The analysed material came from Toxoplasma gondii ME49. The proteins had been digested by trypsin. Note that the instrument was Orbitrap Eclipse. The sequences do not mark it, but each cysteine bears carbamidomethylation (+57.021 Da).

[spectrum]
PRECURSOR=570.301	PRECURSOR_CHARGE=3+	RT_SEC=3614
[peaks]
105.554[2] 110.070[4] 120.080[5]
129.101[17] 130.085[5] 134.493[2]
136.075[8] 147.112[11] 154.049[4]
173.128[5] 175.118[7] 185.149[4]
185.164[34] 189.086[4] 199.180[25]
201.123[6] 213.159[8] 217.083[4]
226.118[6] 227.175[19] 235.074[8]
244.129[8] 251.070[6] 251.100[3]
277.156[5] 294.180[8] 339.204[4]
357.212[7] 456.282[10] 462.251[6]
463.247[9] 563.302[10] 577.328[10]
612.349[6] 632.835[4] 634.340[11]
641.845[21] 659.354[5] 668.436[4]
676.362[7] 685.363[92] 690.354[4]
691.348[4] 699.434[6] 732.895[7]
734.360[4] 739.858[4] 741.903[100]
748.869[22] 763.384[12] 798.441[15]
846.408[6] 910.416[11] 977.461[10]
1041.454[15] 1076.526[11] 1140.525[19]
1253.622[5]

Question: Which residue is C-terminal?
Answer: K, lysine.

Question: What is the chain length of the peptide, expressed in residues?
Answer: Peptide length = 15 residues.

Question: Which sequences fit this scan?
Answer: LVDKIVMM(ox)EATDTVK
Certainty: high

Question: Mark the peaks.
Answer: y(1)-H2O at 129.101 | y(1)-NH3 at 130.085 | y(1) at 147.112 | a(2) at 185.164 | b(2) at 213.159 | int DKI at 357.212 | b(4) at 456.282 | y(4) at 462.251 | y(5) at 563.302 | y(6) at 634.340 | y(12)-CH4SO^2+ at 659.354 | b(6) at 668.436 | y(12)^2+ at 691.348 | y(13)-H2O^2+ at 739.858 | y(13)^2+ at 748.869 | y(7) at 763.384 | y(8) at 910.416 | y(9)-CH4SO at 977.461 | y(9) at 1041.454 | y(10)-CH4SO at 1076.526 | y(10) at 1140.525 | y(11) at 1253.622

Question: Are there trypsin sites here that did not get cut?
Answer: 1: after K4.

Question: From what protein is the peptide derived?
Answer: Serine aminopeptidase S33 domain-containing protein (TGME49_286580, S8F5C0), residues 780 to 794.

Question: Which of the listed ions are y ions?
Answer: y1, y4, y5, y6, y7, y8, y9, y10, y11, y12 and y13.